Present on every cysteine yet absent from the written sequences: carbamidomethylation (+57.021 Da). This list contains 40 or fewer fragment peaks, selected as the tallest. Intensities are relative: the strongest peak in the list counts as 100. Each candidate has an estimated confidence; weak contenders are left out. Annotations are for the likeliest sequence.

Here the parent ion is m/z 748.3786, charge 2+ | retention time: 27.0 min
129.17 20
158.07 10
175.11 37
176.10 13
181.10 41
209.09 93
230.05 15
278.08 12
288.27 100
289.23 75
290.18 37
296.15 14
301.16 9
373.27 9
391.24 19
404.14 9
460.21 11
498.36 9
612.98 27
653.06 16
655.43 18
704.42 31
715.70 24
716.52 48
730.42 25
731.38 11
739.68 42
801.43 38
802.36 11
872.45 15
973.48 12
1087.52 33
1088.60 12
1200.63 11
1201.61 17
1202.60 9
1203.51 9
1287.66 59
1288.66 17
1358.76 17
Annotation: 175.11 = y1 +R, 704.42 = y6, 801.43 = y7 +P, 872.45 = y8 +A, 973.48 = y9 +T, 1087.52 = y10 +N, 1200.63 = y11 +I, 1287.66 = y12 +S, 1358.76 = y13 +A, 209.09 = b2 +HA, 296.15 = b3 +S, 158.07 = y1-NH3, 373.27 = y3-H2O, 278.08 = b3-H2O, 181.10 = a2, 391.24 = y3 or b4-H2O, 739.68 = precursor-H2O 2+, 802.36 = y7 isotope, 1288.66 = y12 isotope
Call: HASINTAPIAESER
How sure: confident, 99%
Next best: none in contention
Modified residues: none; Molecular formula: C62H102N20O23; Monoisotopic mass: 1494.7427 Da; Bonds covered: 9 of 13; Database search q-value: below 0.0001; Protein: Response regulator receiver domain protein (MSMEI_6082, I7FUF6); Taxon: Mycolicibacterium smegmatis; Observed mass: 1494.743 Da; Order not shown by the fragments: I9-E13

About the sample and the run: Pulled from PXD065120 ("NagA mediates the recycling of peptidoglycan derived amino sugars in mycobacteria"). Sample origin: Mycolicibacterium smegmatis. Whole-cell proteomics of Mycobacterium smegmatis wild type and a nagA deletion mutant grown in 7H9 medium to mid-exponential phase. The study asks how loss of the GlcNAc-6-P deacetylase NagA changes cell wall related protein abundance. Sample conditions: material: whole cells; medium: Middlebrook 7H9; time: mid-exponential phase (OD600 0.8); genotype: nagA deletion mutant. The digestion used trypsin. These spectra were measured on Orbitrap Fusion. Fragments were measured at unit resolution, so match them within 0.5 m/z.